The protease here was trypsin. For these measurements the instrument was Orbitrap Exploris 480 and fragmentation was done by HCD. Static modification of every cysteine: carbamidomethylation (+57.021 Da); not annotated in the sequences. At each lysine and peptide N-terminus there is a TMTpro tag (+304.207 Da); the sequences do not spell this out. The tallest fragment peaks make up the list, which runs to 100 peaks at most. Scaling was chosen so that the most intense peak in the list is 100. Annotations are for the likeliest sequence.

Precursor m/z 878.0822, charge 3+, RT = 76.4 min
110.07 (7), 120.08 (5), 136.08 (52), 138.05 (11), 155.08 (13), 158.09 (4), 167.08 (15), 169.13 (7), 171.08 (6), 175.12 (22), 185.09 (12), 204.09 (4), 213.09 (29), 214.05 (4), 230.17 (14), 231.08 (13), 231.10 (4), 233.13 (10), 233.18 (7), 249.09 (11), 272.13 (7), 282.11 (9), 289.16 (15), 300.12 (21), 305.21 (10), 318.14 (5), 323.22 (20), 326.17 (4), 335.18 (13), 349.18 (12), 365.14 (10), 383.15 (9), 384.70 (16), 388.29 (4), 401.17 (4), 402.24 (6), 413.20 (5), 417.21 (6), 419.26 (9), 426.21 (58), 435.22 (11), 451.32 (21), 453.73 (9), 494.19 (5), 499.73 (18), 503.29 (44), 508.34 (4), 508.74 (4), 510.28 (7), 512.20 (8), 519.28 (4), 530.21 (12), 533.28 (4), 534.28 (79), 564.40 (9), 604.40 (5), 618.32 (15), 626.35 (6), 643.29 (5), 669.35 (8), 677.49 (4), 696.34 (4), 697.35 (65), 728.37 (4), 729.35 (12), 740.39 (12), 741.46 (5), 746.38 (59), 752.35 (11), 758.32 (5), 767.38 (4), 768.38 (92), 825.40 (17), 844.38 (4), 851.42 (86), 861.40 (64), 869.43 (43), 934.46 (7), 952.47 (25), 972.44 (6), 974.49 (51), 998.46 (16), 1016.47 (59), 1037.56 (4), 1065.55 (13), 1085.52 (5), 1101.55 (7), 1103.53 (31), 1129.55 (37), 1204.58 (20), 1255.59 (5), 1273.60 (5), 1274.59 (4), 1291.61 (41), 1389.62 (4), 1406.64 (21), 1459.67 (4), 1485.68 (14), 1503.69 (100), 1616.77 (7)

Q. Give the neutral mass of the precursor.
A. A neutral mass of 2631.225 Da follows from (m/z − 1.00728) × 3.

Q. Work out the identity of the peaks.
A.
- imm(Y), 136.08
- y1-NH3, 158.09
- y1, 175.12
- internal PD-CO, 185.09
- internal PD, 213.09
- internal TM(ox)-H2O, 231.08
- internal TE, 231.10
- internal TM(ox), 249.09
- y2-NH3, 272.13
- internal PDS-H2O, 282.11
- y2, 289.16
- internal PDS, 300.12
- cleaved tag, 305.21
- internal LPD, 326.17
- internal PDST, 401.17
- y3, 402.24
- internal LPDS, 413.20
- b1, 419.26
- y4, 503.29
- internal PDSTE, 530.21
- b2, 534.28
- y5, 618.32
- internal PDSTEI, 643.29
- a3, 669.35
- b3, 697.35
- y6-H2O, 728.37
- y6-NH3, 729.35
- a4, 740.39
- y6, 746.38
- y13^2, 752.35
- b4, 768.38
- y7-NH3, 844.38
- b5-H2O, 851.42
- y7, 861.40
- b5, 869.43
- b6-CH4SO, 952.47
- y8, 974.49
- b6-H2O, 998.46
- b6, 1016.47
- b7-CH4SO, 1065.55
- y9-H2O, 1085.52
- a7, 1101.55
- y9, 1103.53
- b7, 1129.55
- y10, 1204.58
- y11-H2O, 1273.60
- y11-NH3, 1274.59
- y11, 1291.61
- y12-NH3, 1389.62
- y12, 1406.64
- y13-H2O, 1485.68
- y13, 1503.69
- y14, 1616.77

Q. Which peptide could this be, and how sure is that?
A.
1. NDYATM(ox)LPDSTEIDQDTINR: 99%

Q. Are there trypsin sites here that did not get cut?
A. None were missed.

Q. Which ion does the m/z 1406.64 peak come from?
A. What appears at m/z 1406.64 is y12, namely the last 12 residues (DSTEIDQDTINR), charge 1+.

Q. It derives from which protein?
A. Collagen alpha-2(VI) chain (COL6A2, P12110), residues 214 to 233.